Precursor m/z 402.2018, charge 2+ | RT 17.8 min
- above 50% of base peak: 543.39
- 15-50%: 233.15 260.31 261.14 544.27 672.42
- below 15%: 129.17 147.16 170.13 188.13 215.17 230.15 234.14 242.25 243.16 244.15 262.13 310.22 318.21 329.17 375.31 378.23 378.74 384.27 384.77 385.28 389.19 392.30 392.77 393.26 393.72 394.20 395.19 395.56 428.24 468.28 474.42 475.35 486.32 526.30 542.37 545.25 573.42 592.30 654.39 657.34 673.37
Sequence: MEGPEIK
Chance of being right: 0.99
Elemental formula: C34H58N8O12S | Calculated mass: 802.3895 Da | Explained intensity: 67% | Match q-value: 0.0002
Fragment annotation: y5 = 543.39; y6 = 672.42; b2 = 261.14; a2 = 233.15; y2 = 260.31; y6 13C = 673.37; precursor-H2O^2+ = 393.26; y4 = 486.32; b2-H2O = 243.16; b6 = 657.34; b3 = 318.21

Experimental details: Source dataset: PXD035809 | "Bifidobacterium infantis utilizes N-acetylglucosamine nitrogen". Species listed for the study: Bifidobacterium longum subsp. infantis and Bifidobacterium longum subsp. infantis ATCC 15697 = JCM 1222 = DSM 20088. Recorded for this sample: strain: ATCC 15697 (UMA 272); material: cells; medium: modified MRS with L-cysteine 0.03% only; time: mid-exponential phase. Protein digestion was performed with trypsin. These spectra were measured on Orbitrap Fusion. Fragment m/z values are accurate only to about 0.5.